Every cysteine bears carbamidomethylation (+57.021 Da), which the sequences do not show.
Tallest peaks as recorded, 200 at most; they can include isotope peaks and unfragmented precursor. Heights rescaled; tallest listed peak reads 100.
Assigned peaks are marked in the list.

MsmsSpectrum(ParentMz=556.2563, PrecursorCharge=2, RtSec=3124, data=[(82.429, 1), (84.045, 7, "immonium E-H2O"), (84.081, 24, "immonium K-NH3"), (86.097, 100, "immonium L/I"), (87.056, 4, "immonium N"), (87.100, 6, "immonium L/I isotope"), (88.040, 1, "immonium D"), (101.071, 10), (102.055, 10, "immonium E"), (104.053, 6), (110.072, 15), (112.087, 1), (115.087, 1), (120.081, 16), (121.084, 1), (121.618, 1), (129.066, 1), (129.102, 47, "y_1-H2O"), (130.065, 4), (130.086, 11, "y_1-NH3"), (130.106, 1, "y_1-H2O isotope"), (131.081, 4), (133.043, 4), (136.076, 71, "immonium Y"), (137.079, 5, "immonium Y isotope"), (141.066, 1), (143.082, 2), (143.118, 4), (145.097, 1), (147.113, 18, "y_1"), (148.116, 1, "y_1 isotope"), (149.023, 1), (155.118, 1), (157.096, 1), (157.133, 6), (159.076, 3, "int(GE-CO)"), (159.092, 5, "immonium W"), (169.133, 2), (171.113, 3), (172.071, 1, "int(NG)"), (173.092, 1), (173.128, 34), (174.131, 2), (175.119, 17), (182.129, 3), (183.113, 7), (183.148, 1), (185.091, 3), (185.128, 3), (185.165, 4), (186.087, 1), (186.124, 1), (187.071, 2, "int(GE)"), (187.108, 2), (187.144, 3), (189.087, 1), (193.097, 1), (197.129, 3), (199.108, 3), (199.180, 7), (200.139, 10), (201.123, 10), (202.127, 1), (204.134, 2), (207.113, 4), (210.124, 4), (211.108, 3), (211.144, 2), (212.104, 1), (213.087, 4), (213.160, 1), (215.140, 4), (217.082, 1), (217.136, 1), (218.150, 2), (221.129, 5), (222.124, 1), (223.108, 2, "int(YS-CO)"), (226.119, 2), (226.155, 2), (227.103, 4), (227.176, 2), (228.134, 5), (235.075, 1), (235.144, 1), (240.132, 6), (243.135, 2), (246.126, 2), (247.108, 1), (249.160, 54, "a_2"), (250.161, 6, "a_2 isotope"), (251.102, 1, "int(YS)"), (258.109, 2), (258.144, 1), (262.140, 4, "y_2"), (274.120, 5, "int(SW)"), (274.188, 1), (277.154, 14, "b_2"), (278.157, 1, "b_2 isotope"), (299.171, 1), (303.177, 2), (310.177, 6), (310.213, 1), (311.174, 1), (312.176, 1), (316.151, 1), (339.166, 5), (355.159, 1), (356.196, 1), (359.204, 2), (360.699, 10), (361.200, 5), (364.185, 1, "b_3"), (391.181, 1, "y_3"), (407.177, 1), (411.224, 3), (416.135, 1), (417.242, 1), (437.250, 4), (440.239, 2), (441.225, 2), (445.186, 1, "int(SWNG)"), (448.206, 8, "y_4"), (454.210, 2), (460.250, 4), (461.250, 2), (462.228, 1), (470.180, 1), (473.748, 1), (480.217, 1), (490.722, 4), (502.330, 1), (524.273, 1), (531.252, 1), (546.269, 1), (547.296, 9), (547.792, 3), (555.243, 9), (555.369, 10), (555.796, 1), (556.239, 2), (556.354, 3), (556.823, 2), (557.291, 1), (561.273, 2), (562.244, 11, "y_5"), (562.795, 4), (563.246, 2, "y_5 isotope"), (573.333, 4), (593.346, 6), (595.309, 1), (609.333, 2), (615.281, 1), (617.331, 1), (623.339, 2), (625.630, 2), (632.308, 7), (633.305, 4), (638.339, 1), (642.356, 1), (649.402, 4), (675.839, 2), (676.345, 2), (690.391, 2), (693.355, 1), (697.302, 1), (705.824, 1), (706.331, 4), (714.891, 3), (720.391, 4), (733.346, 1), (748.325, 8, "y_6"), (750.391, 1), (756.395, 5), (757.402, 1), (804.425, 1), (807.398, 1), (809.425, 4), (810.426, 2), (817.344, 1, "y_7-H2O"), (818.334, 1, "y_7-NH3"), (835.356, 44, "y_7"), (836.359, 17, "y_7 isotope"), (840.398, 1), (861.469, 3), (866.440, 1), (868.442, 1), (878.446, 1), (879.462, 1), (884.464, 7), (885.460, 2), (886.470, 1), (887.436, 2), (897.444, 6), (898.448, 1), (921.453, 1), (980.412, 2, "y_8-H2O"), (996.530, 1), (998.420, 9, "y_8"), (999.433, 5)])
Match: LYSWNGEDK
Confidence in the match: 99%
PTMs: none; Molecular formula: C50H70N12O17; Calculated monoisotopic mass: 1110.4982 Da; Precursor error: -0.1 ppm; Bonds covered: 8 of 8; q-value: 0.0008; Observed mass: 1110.498 Da

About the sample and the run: Proteins were proteolysed with trypsin.